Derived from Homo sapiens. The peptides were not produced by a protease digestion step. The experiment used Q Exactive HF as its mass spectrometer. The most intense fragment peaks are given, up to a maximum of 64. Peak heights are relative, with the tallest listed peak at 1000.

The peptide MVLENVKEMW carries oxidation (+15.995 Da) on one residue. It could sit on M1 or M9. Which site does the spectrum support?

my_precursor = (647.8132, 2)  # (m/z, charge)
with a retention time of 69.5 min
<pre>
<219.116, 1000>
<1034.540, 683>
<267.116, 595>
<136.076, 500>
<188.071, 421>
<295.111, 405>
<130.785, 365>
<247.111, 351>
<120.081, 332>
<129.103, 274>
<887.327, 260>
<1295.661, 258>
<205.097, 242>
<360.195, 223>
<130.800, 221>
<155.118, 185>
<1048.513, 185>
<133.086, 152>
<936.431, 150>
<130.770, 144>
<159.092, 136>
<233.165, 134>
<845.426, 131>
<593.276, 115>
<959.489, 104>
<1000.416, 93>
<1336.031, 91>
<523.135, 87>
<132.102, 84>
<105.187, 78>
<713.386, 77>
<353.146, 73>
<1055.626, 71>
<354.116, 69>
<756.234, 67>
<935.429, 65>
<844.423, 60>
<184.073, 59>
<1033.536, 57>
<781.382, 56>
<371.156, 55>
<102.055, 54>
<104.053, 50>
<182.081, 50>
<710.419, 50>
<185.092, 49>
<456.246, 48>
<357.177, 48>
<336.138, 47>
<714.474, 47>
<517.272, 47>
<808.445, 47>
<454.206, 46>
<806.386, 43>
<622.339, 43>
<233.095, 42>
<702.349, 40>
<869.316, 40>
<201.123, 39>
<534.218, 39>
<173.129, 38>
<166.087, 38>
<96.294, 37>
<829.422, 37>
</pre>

The ions b2 at 247.111, b3 at 360.195 and y8 at 1048.513 fit M1 and not M9. It is on M1, making the peptide M(+15.99)VLENVKEMW.

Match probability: 0.99
Assignments: 205.097 y1; 336.138 y2; 593.276 y4; 806.386 y6; 935.429 y7; 1048.513 y8; 247.111 b2; 360.195 b3; 702.349 b6; 959.489 b8; 219.116 a2; 357.177 internal-LEN; 456.246 internal-VLEN; 102.055 immonium E; 104.053 immonium M; 159.092 immonium W